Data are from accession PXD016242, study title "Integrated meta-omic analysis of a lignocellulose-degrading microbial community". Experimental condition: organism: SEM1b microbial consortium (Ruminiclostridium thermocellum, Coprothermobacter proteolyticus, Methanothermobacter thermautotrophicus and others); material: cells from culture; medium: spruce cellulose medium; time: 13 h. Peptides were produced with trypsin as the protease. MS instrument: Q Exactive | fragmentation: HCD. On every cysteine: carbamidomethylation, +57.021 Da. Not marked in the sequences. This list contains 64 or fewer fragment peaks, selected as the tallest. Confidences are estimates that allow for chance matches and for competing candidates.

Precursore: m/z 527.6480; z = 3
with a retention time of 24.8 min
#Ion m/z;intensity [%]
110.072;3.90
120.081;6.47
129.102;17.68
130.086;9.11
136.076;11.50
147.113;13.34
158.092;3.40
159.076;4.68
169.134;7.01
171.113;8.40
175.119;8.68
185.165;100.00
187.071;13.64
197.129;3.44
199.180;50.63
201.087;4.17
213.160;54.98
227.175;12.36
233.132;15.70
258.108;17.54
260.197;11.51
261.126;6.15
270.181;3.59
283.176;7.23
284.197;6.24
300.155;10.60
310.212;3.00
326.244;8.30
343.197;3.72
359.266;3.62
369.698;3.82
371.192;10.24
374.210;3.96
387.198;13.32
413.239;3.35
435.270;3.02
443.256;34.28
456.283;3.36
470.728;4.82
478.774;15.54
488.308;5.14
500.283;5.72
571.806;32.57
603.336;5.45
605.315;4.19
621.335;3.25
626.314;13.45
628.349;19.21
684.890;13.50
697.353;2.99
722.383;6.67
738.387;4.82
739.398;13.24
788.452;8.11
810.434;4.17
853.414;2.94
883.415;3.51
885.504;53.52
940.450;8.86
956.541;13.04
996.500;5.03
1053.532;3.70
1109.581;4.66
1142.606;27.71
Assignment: LVLIGEAPGKDEVLK
Chance of being right: 99%
Mods: none; Theoretical neutral mass: 1579.9185 Da; Precursor mass error: +2.3 ppm; Explained intensity: 77%; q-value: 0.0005; Protein match: Type-4 uracil-DNA glycosylase (Cthe_3109, A3DK25); Protein positions: 34-48; Taxon: Acetivibrio thermocellus; Precursor neutral mass: 1579.922 Da
Interpreted peaks:
m/z 147.11: y1
m/z 260.20: y2
m/z 359.27: y3
m/z 488.31: y4
m/z 603.34: y5
m/z 788.45: y7
m/z 885.50: y8
m/z 443.26: y8++
m/z 956.54: y9
m/z 478.77: y9++
m/z 1142.61: y11
m/z 571.81: y11++
m/z 628.35: y12++
m/z 684.89: y13++
m/z 213.16: b2
m/z 326.24: b3
m/z 129.10: y1-H2O
m/z 130.09: y1-NH3
m/z 185.17: a2
m/z 159.08: int GE-CO
m/z 171.11: int IG
m/z 187.07: int GE
m/z 199.18: int LI-CO
m/z 201.09: int EA
m/z 227.18: int LI
m/z 258.11: int GEA
m/z 283.18: int PGK
m/z 284.20: int LIG
m/z 300.16: int IGE
m/z 371.19: int IGEA
m/z 413.24: int LIGE
m/z 626.31: int PGKDEV